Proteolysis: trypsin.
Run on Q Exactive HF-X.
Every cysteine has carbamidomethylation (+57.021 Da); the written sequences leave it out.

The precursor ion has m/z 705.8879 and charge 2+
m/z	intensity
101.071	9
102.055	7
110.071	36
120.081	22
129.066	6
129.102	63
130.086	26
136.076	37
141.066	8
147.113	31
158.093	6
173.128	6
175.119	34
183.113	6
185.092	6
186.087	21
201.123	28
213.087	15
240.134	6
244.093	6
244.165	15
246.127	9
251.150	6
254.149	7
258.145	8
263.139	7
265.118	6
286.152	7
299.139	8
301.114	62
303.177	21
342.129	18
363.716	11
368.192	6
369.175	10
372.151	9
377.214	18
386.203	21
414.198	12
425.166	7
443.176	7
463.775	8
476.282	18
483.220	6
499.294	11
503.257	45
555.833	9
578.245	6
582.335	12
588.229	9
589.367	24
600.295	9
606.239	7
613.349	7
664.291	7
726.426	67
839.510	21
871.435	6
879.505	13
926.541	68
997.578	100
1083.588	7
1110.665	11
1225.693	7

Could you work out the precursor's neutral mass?
Result 1409.761 Da; calc: (m/z − 1.00728) × 2.

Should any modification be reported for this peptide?
No, nothing to report.

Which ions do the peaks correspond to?
997.578,y9
926.541,y8
726.426,y6
301.114,b4
110.071,imm. H
175.119,y1
201.123,int(SI)
589.367,y5
186.087,b3
839.510,y7
386.203,a5
476.282,y4
377.214,y3
414.198,b5
1110.665,y10
499.294,y9(2+)
101.071,int(GA-CO)
555.833,y10(2+)
463.775,y8(2+)
1225.693,y11
613.349,y11(2+)
158.093,a3
129.066,int(GA)
173.128,int(SI-CO)
183.113,int(SI-H2O)
244.093,int(GAD)
251.150,int(IH)

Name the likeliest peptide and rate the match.
GGADIASIHLVTTR
Probability correct: 99%